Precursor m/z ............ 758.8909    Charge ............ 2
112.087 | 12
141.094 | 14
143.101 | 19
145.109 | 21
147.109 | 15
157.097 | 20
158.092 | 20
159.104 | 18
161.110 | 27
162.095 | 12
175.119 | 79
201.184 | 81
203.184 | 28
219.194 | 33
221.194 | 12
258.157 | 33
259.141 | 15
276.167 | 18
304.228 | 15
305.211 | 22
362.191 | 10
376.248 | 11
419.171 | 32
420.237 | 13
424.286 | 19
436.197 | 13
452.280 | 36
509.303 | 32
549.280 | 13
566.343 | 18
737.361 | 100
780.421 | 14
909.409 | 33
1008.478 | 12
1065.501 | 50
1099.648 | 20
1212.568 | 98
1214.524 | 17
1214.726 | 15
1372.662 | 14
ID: [iTRAQ8plex]-FGVGDSTIC[Carbamidomethyl]TR (0.99)
Molecular formula: C57[13C]7H105N18[15N]O21S
Mass error: +0.9 ppm
Intensity explained: 53%
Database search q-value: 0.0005
Protein: Cell surface protein (PTTT1_LOCUS20250, A0A8J9T4P2)
Protein positions: 324-334
Observed mass: 1515.767 Da
Order not shown by the fragments: G4-D5, S6-T7
Fragment matches: 175.119: y1; 276.167: y2; 436.197: y3; 549.280: y4; 737.361: y6; 909.409: y8; 1008.478: y9; 1065.501: y10; 452.280: b1; 509.303: b2; 780.421: b5; 158.092: y1-17; 258.157: y2-18; 259.141: y2-17; 419.171: y3-17; 424.286: a1; 157.097: int. GV; 112.087: imm(R-17); 305.211: whole tag

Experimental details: Organism: Phaeodactylum tricornutum. Sample conditions: material: cells. Proteins were subjected to digestion with trypsin. The mass spectrometer was LTQ Orbitrap Velos.